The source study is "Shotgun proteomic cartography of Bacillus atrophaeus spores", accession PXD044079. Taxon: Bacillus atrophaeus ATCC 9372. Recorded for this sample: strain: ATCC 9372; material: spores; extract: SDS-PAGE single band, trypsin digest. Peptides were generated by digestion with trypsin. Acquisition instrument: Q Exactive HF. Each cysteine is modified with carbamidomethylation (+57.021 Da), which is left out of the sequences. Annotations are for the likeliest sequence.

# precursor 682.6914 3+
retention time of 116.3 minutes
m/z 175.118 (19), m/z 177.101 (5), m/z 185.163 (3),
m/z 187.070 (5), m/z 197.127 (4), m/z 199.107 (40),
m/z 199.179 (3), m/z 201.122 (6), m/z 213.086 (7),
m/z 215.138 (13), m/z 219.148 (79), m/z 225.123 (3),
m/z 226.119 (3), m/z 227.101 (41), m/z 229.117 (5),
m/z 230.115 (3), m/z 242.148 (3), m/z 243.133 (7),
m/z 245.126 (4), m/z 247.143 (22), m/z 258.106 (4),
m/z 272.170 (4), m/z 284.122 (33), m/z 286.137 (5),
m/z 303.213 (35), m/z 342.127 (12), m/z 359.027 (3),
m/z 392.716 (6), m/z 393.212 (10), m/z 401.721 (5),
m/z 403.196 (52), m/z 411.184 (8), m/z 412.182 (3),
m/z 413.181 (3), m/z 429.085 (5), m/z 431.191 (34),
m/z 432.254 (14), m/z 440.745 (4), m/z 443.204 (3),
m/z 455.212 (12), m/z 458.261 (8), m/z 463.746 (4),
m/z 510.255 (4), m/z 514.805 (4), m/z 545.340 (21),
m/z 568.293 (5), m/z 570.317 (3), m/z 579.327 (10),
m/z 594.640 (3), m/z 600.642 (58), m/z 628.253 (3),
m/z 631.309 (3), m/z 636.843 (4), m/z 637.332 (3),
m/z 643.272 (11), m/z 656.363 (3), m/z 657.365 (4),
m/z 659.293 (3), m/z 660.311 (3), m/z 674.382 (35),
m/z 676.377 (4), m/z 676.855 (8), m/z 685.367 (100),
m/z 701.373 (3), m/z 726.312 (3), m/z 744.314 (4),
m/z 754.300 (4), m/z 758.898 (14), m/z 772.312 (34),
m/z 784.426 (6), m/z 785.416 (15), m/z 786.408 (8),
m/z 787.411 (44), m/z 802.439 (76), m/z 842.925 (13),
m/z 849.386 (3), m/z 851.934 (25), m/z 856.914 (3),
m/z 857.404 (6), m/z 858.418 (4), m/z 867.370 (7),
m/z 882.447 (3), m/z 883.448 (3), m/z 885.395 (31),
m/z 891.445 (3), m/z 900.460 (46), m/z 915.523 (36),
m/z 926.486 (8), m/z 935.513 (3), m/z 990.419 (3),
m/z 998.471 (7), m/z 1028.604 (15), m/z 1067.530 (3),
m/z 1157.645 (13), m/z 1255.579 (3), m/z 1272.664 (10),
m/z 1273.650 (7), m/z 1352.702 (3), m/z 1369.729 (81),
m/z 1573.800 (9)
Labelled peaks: 175.118: y(1); 187.070: EG internal; 199.107: PE-CO internal; 213.086: PD internal; 215.138: EL-CO internal; 219.148: a(2); 225.123: EL-H2O internal; 227.101: PE internal; 230.115: QE-CO internal; 242.148: IQ internal; 243.133: EL internal; 245.126: FP internal; 247.143: b(2); 258.106: QE internal; 284.122: PEG internal; 303.213: y(2); 342.127: PDE internal; 392.716: y(6)-H2O++; 393.212: y(6)-NH3++; 401.721: y(6)++; 431.191: FPEG internal; 432.254: y(3); 455.212: PDEL internal; 458.261: y(7)++; 514.805: y(8)++; 545.340: y(4); 568.293: y(14)+++; 570.317: y(9)-H2O++; 579.327: y(9)++; 600.642: y(15)+++; 636.843: y(10)++; 643.272: PEGFPD internal; 656.363: y(5)-H2O; 674.382: y(5); 676.855: y(11)-NH3++; 685.367: y(11)++; 758.898: y(12)++; 784.426: y(6)-H2O; 785.416: y(6)-NH3; 787.411: y(13)++; 802.439: y(6); 842.925: y(14)-H2O++; 851.934: y(14)++; 891.445: y(15)-H2O++; 900.460: y(15)++; 915.523: y(7); 1028.604: y(8); 1157.645: y(9); 1272.664: y(10); 1352.702: y(11)-NH3; 1369.729: y(11); 1573.800: y(13)
Peptide call: VFPEGFPDELIQELEKR
Assignment confidence: very high
Modifications: none; Molecular formula: C94H144N22O29; Calculated monoisotopic mass: 2045.0470 Da; Share of listed intensity explained: 78%; Precursor neutral mass: 2045.052 Da